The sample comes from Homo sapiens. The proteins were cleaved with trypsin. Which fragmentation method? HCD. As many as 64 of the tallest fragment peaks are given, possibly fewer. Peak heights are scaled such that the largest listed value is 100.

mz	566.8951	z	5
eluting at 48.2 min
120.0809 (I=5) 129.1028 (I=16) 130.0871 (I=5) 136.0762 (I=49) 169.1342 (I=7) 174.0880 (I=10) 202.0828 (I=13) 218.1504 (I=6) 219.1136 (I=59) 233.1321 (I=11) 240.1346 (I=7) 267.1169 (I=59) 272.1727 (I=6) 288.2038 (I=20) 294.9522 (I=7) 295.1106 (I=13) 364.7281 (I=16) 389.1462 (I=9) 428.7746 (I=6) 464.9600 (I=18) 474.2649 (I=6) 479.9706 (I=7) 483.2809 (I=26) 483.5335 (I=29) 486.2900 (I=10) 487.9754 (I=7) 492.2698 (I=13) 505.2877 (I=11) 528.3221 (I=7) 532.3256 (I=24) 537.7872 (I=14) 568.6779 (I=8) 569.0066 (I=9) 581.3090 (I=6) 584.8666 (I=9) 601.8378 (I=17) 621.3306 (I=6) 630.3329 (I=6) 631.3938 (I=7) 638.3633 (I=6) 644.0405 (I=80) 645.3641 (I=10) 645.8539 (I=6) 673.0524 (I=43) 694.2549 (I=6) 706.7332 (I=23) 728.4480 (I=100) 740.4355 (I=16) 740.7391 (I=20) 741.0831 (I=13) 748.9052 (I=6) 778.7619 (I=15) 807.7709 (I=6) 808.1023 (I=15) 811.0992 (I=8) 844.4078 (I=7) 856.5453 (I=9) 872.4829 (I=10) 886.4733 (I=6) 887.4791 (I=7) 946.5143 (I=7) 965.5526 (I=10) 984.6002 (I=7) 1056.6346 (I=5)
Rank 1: YMNSDTTSPELREHLAQKPVFLPR isolated at M+1 - strong
Molecular formula: C125H197N35O38S
Theoretical neutral mass: 2828.4279 Da
Cleavages seen: 15 of 23
Source protein: Paired amphipathic helix protein Sin3a (SIN3A, Q96ST3)
Position in protein: 1105-1128
Taxon: Homo sapiens
Observed mass: 2829.439 Da (M+1 peak)
What each peak is: immonium F = 120.0809; immonium Y = 136.0762; int(NS-CO) = 174.0880; int(NS) = 202.0828; a2 = 267.1169; y2 = 272.1727; b2 = 295.1106; y6++ = 364.7281; y7++ = 428.7746; y9++ = 528.3221; y4 = 532.3256; y14+++ = 568.6779; y10++ = 584.8666; y5 = 631.3938; y16+++ = 644.0405; y17+++ = 673.0524; b6-H2O = 694.2549; y18+++ = 706.7332; y6 = 728.4480; y20+++ = 778.7619; y21+++ = 807.7709; y21+++ isotope = 808.1023; y7 = 856.5453; y16++ = 965.5526; y8 = 984.6002